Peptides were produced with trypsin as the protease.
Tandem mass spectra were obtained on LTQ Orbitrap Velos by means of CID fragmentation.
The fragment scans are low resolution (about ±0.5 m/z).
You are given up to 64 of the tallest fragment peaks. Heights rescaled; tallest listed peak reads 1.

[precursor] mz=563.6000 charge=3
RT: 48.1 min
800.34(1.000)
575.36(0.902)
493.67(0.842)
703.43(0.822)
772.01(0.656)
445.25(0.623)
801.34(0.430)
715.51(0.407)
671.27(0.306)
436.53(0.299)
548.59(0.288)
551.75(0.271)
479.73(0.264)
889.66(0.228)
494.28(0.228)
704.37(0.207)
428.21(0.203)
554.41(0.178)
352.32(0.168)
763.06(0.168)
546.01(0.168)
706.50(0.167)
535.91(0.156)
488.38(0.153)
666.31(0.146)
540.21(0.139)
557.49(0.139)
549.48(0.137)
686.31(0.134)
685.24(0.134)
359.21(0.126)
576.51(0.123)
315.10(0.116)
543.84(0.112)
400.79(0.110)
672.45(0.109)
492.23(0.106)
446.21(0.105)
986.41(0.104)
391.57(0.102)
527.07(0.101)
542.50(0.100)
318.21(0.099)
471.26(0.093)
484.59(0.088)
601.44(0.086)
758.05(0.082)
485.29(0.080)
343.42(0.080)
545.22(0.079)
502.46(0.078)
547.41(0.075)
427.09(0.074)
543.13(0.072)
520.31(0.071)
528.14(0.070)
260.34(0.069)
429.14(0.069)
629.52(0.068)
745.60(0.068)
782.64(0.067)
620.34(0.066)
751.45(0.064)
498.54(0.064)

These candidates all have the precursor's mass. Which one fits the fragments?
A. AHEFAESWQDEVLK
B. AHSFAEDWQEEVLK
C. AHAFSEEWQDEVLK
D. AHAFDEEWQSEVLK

The answer is D. Number of matched b and y ions: 12 for A, 8 for B, 9 for C and 19 for D.

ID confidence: 99%
Peak identities: 260.34 [y2], 359.21 [y3], 488.38 [y4], 575.36 [y5], 703.43 [y6], 352.32 [y6++], 445.25 [y7++], 427.09 [b4], 671.27 [b6], 800.34 [b7], 400.79 [b7++], 986.41 [b8], 493.67 [b8++], 601.44 [b10++], 715.51 [b12++], 772.01 [b13++], 471.26 [y4-NH3], 706.50 [b12-H2O++], 763.06 [b13-H2O++], 576.51 [y5 isotope], 672.45 [b6 isotope], 704.37 [y6 isotope], 801.34 [b7 isotope]